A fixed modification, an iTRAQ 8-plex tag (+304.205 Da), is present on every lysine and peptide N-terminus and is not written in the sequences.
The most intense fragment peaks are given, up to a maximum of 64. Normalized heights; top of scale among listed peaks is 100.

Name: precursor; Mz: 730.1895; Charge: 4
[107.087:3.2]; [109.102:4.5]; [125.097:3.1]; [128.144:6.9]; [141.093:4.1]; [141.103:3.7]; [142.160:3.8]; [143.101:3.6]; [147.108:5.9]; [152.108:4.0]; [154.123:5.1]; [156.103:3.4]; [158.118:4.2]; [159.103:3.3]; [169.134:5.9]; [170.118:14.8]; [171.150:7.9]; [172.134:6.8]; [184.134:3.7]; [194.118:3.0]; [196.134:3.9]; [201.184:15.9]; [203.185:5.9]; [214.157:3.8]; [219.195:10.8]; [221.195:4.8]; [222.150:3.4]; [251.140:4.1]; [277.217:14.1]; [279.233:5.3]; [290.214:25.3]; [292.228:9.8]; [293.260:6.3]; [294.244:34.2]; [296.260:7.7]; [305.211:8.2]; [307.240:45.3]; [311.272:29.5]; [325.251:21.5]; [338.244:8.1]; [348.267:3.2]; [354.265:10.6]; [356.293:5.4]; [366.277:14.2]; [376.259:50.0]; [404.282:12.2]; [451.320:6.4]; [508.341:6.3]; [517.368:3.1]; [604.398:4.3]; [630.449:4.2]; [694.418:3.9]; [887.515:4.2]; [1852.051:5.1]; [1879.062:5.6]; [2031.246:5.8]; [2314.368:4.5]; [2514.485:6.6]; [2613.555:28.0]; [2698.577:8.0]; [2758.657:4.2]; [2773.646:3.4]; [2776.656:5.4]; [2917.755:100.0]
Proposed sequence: no confident match
Neutral mass: 2916.729 Da

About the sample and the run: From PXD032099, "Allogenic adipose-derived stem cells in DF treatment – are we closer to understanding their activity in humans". The biological source of the sample is Homo sapiens. Protein cleavage by trypsin. Mass spectrometer used: Q Exactive. Peaks come from MaxQuant's processed lists, in which most multiply charged fragments are given as 1+.